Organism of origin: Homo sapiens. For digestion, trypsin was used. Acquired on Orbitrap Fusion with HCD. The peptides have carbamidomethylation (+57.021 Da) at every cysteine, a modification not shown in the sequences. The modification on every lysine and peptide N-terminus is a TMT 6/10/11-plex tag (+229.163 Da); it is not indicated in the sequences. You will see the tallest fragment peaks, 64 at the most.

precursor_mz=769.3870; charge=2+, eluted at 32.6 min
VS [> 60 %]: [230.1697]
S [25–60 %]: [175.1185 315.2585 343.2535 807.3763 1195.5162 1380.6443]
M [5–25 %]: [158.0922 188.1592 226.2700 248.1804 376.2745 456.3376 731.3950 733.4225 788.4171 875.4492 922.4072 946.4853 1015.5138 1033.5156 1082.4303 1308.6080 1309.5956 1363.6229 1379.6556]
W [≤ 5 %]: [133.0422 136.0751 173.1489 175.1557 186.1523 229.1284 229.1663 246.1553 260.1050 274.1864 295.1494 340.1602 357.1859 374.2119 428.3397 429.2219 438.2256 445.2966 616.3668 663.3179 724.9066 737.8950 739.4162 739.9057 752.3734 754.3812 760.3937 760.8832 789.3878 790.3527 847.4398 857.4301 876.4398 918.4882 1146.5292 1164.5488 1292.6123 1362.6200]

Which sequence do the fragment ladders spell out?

A neutral mass of 1536.759 Da follows from the precursor at m/z 769.3870 with charge 2+.

Series: y; read from: C-terminus; start: water plus a proton (19.018):
y1 175.1185: +156.1007 = R
y2 246.1553: +71.0368 = A
y3 374.2119: +128.0566 = Q
y(n) 663.3179: +289.1060 = a gap, left open
y(n) 807.3763: +144.0584 = maybe G + S; order not shown
y(n) 922.4072: +115.0309 = D
y(n) 1082.4303: +160.0231 = C(+57.02)
y(n) 1195.5162: +113.0859 = L/I
Last y ion to MH+: 342.25 = L/I with the terminal +229.16

Start at 1.007 (a proton) and follow the b series from the N-terminus:
b1 343.2535: +342.2462 = L/I with the terminal +229.16
b2 456.3376: +113.0841 = L/I
b3 616.3668: +160.0292 = C(+57.02)
b4 731.3950: +115.0282 = D
b5 788.4171: +57.0221 = G
b6 875.4492: +87.0321 = S
b7 946.4853: +71.0361 = A
b8 1033.5156: +87.0303 = S
b9 1164.5488: +131.0332 = M
b10 1292.6123: +128.0635 = Q
Step from the last b ion to MH+ less water: 227.14 = maybe A + R, or L/I + N, or Q + V; order not shown

For the matched peptide, IICDGSASMQAR, the calculated mass is 1536.759 Da. The steps do not tell L from I, so the letters chosen there are not shown by the ladders.

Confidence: 0.99
Ions assigned:
  230.1697 cleaved tag
  807.3763 y8
  343.2535 b1
  175.1185 y1
  315.2585 a1
  1195.5162 y11
  1082.4303 y10
  731.3950 b4
  456.3376 b2
  1033.5156 b8
  158.0922 y1-NH3
  946.4853 b7
  875.4492 b6
  922.4072 y9
  1015.5138 b8-H2O
  788.4171 b5
  616.3668 b3
  1292.6123 b10
  229.1284 y2-NH3
  260.1050 int(MQ)
  857.4301 b6-H2O
  246.1553 y2
  1164.5488 b9
  790.3527 y8-NH3
  357.1859 y3-NH3
  918.4882 a7
  428.3397 a2
  663.3179 y6
  133.0422 immonium C(cam)
  374.2119 y3